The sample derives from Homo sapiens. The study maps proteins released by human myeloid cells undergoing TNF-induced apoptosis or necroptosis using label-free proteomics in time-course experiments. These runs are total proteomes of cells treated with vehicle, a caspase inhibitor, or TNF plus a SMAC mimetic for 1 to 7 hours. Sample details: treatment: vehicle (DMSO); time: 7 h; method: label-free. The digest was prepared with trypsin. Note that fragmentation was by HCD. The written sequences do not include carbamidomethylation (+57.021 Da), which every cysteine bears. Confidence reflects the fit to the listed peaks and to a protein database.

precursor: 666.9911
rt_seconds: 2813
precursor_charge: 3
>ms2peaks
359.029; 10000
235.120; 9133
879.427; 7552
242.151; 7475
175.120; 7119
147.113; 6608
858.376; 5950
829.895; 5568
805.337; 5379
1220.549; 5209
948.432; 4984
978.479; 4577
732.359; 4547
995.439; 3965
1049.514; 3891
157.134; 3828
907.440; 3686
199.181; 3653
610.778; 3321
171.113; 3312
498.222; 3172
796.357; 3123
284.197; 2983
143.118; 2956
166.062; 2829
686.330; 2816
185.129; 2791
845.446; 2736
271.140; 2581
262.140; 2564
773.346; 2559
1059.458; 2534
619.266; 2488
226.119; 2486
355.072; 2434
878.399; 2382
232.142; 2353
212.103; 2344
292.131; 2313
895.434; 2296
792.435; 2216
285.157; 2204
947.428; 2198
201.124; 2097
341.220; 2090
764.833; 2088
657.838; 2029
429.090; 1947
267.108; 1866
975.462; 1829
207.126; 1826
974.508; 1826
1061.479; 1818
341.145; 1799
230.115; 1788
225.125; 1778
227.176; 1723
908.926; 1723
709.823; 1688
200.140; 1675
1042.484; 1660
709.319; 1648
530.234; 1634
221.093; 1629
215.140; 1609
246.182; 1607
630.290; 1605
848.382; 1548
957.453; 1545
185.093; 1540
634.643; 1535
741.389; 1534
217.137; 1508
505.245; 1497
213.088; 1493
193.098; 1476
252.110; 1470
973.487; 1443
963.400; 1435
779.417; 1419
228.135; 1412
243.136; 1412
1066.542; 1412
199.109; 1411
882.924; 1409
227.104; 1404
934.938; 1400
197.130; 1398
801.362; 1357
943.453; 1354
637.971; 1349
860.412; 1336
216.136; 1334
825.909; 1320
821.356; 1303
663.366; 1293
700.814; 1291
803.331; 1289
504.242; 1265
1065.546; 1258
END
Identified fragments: 175.120 is y(1)+ +R | 232.142 is y(2)+ +G | 262.140 is y(4)++ +QY | 686.330 is y(5)+ +Y | 801.362 is y(6)+ +D | 858.376 is y(7)+ +G | 995.439 is y(8)+ +H | 498.222 is y(8)++ | 1220.549 is y(10)+ +PQ | 610.778 is y(10)++ | 825.909 is y(14)++ | 882.924 is y(15)++ +N | 634.643 is y(16)+++ +H | 235.120 is b(2)+ +PH | 779.417 is b(7)+ | 207.126 is a(2)+ | 284.197 is internal GLL | 285.157 is internal NGL
What it could be:
1) PHNGLLFPQHGDYQYGR | confident, 99%
Modified residues: none
Formula: C91H127N27O25
Explained intensity: 23%
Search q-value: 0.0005
Neutral mass: 1997.951 Da